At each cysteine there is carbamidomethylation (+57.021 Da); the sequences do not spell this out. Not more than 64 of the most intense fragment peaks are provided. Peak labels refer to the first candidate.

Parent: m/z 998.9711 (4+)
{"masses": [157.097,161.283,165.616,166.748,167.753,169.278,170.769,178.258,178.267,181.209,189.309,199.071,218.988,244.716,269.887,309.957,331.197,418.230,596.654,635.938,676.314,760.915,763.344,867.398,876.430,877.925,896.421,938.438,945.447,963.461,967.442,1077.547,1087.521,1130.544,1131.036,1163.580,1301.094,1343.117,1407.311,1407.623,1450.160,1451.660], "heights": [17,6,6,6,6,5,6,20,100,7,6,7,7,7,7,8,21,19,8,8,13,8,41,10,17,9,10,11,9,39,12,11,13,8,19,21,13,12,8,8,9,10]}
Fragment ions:
331.197,y3 +PSK
418.230,y4 +S
676.314,y6 +EE
763.344,y7 +S
876.430,y8 +L
963.461,y9 +S
1163.580,y11 +SL
867.398,y16++
1130.544,b19++
1301.094,b22++ +PED
945.447,y9-H2O
1343.117,b23-NH3++
1450.160,b25-H2O++
157.097,a2
1131.036,b19++ isotope
Rank 1: SPYGLTEQYLHTDRWPEVSPEDTQSLSLSEESPSK
P(correct): 90%
Close rivals: nothing close
Chemical formula: C174H262N44O64
Mass error: -1.2 ppm
Cleavages seen: 9 of 34
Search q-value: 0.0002
Protein match: Microtubule associated protein 1A (MAP1A, A0A096NSP2)
Location: 1172-1206
Observed mass: 3991.855 Da
Order not fixed by the main ion series: S1-S19, P20-D22, T23-Q24, S25-L26, P33-K35

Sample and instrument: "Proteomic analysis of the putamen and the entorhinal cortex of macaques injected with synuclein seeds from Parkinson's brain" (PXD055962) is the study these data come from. Conditions of this sample: organism: Papio (baboon). Digestion of the proteins employed trypsin. These are HCD spectra acquired on Orbitrap Fusion Lumos.